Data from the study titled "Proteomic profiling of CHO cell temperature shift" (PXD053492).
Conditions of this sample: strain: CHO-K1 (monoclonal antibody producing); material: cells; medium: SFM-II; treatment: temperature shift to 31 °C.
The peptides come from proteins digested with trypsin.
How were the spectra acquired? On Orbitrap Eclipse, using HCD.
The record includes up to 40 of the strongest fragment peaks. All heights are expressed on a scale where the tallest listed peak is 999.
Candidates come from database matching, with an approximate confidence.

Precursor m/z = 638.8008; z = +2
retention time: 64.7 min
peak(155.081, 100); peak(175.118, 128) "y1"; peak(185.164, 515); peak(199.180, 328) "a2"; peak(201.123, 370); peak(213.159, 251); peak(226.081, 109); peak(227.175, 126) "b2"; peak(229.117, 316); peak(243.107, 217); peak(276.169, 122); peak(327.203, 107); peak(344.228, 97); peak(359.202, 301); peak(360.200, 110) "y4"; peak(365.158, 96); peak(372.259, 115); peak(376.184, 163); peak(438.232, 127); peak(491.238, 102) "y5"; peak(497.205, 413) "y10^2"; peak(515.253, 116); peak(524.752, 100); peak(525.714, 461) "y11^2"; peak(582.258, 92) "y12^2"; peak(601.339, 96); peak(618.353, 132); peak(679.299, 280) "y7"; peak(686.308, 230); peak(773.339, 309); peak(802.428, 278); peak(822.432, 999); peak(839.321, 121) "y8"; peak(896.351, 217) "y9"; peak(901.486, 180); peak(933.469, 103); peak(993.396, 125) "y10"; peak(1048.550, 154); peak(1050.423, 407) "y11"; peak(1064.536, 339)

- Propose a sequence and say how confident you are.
  LLGPGC[Carbamidomethyl]GMMAGGR (prob. 0.99)
Likely co-fragmented peptide: IVNQPSSLFGSK/2 at m/z 638.84, with 213.159 -> b2 | 327.203 -> b3 | 438.232 -> y4 | 822.432 -> y8 | 1064.536 -> y10